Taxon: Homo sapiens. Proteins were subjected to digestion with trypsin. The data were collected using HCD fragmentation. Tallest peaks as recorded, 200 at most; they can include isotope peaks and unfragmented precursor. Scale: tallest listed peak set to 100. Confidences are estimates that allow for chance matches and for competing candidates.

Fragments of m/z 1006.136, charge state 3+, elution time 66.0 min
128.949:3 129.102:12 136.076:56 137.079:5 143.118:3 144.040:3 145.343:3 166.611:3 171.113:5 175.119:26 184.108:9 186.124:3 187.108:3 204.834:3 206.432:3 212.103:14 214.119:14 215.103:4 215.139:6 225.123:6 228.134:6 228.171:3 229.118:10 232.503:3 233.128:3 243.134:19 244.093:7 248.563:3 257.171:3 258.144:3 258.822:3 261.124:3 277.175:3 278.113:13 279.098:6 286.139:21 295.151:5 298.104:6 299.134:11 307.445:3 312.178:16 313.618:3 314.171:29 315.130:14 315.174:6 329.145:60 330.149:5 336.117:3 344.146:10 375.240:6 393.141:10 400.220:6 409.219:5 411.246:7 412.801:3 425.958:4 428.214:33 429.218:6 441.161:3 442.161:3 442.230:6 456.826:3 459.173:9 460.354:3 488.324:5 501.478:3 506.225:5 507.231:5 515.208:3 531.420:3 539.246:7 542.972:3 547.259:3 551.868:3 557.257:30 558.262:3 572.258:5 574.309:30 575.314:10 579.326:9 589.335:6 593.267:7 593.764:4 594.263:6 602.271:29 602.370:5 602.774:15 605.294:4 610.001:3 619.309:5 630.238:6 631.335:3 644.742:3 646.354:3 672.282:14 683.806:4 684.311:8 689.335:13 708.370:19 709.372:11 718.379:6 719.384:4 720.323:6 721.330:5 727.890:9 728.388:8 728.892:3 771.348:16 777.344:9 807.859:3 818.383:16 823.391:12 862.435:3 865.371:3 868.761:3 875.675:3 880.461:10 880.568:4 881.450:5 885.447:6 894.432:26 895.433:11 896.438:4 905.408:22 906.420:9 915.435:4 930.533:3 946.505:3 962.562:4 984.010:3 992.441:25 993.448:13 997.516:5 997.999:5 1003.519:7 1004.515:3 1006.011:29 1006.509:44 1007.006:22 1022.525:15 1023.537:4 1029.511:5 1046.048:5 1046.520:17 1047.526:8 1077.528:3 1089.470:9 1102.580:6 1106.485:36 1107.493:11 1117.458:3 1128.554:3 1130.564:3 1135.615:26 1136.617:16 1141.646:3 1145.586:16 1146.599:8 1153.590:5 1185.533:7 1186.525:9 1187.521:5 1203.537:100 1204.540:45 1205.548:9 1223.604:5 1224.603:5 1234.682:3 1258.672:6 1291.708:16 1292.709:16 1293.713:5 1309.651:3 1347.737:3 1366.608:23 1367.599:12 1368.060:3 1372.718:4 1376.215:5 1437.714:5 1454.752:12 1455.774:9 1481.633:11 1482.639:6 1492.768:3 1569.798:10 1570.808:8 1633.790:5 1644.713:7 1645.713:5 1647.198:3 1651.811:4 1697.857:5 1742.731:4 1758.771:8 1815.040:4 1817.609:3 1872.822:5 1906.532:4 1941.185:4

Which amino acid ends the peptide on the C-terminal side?
Arginine, R.

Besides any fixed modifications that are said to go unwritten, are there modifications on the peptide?
Yes, as follows: carbamylation on the N-terminus.

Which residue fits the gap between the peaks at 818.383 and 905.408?
gap=87.025; residue=serine (S); residue mass=87.032

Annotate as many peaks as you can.
| m/z | ion |
|---|---|
| 175.119 | y(1) +R |
| 312.178 | y(2) +H |
| 411.246 | y(3) +V |
| 574.309 | y(4) +Y |
| 689.335 | y(5) +D |
| 818.383 | y(6) +E |
| 905.408 | y(7) +S |
| 992.441 | y(8) +S |
| 1106.485 | y(9) +N |
| 1203.537 | y(10) +P |
| 602.271 | y(10) 2+ |
| 1366.608 | y(11) +Y |
| 683.806 | y(11) 2+ |
| 1481.633 | y(12) +D |
| 214.119 | b(2) +[Carbamyl]-GL |
| 329.145 | b(3) +D |
| 428.214 | b(4) +V |
| 557.257 | b(5) +E |
| 672.282 | b(6) +D |
| 771.348 | b(7) +V |
| 1046.520 | b(9) +KF |
| 1145.586 | b(10) +V |
| 1258.672 | b(11) +I |
| 1372.718 | b(12) +N |
| 295.151 | y(2)-NH3 |
| 1089.470 | y(9)-NH3 |
| 1185.533 | y(10)-H2O |
| 1186.525 | y(10)-NH3 |
| 593.267 | y(10)-H2O 2+ |
| 539.246 | b(5)-H2O |
| 1128.554 | b(10)-NH3 |
| 1633.790 | b(14)-NH3 |
| 186.124 | a(2) |
| 400.220 | a(4) |
| 184.108 | internal-PN-CO |
| 187.108 | internal-DV-CO |
| 212.103 | internal-PN |
| 215.103 | internal-DV |
| 228.134 | internal-IN |
| 228.171 | internal-VK |
| 229.118 | internal-LD |
| 233.128 | internal-YP-CO |
| 261.124 | internal-YP |
| 278.113 | internal-NY |
| 279.098 | internal-YD |
| 299.134 | internal-PNS |
| 344.146 | internal-DVE |
| 375.240 | internal-VKF |
| 393.141 | internal-NYD |
| 442.161 | internal-YDY |
| 459.173 | internal-DVED |
| 488.324 | internal-KFVI |
| 506.225 | internal-INYD |
| 515.208 | internal-PNSSE |
| 630.238 | internal-PNSSED |
| 136.076 | Imm-Y |
| 137.079 | Imm-Y 13C |
| 330.149 | b(3) 13C |
| 429.218 | b(4) 13C |
| 558.262 | b(5) 13C |
| 575.314 | y(4) 13C |
| 593.764 | y(10)-H2O 2+ 13C |
| 594.263 | y(10)-H2O 2+ 13C2 |
| 602.774 | y(10) 2+ 13C |
| 906.420 | y(7) 13C |
| 993.448 | y(8) 13C |
| 1047.526 | b(9) 13C |
| 1107.493 | y(9) 13C |
| 1146.599 | b(10) 13C |
| 1187.521 | y(10)-NH3 13C |
| 1204.540 | y(10) 13C |
| 1205.548 | y(10) 13C2 |
| 1482.639 | y(12) 13C |

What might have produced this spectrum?
[Carbamyl]-GLDVEDVKFVINYDYPNSSEDYVHR - 99%